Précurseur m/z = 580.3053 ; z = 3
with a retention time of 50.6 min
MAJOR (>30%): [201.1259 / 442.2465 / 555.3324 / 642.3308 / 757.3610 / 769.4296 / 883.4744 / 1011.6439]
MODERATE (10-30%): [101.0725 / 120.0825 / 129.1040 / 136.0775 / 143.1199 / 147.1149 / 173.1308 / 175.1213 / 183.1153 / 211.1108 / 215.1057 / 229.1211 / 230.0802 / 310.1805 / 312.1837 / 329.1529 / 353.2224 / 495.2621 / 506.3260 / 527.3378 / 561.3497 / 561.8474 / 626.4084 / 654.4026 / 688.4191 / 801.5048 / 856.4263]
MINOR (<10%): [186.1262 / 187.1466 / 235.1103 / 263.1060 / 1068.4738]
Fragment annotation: 147.1149 -> y1 +K, 310.1805 -> y2 +Y, 495.2621 -> y4 +GQ, 642.3308 -> y5 +F, 757.3610 -> y6 +D, 856.4263 -> y7 +V, 442.2465 -> b4, 555.3324 -> b5 +L, 654.4026 -> b6 +V, 769.4296 -> b7 +D, 883.4744 -> b8 +N, 129.1040 -> y1-H2O, 211.1108 -> y3-NH3^2, 1068.4738 -> y9-NH3, 527.3378 -> a5, 626.4084 -> a6, 201.1259 -> internal DL-CO, 215.1057 -> internal VD, 229.1211 -> internal DL, 230.0802 -> internal DN, 235.1103 -> internal DF-CO, 263.1060 -> internal DF, 101.0725 -> imm Q, 120.0825 -> imm F, 136.0775 -> imm Y
Potential peptides:
1) RGDLLVDNVDFGQYK (very strong)
PTMs: none
Monoisotopic mass: 1737.8686 Da
Mass error: +14.6 ppm
Cleavages seen: 10 of 14
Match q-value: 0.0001
Source protein: DUF871 domain-containing protein (RAK27_05845, A0AAW9JRN1)
Residues: 304-318
Protein's organism: Carnobacterium maltaromaticum
Measured neutral mass: 1737.894 Da

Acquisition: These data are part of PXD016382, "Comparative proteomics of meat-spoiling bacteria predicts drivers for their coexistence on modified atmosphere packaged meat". Sample details: material: bacterial cells; medium: meat simulation medium; time: exponential growth phase. Proteolysis: trypsin. Spectra from Q Exactive HF-X, fragmentation method HCD.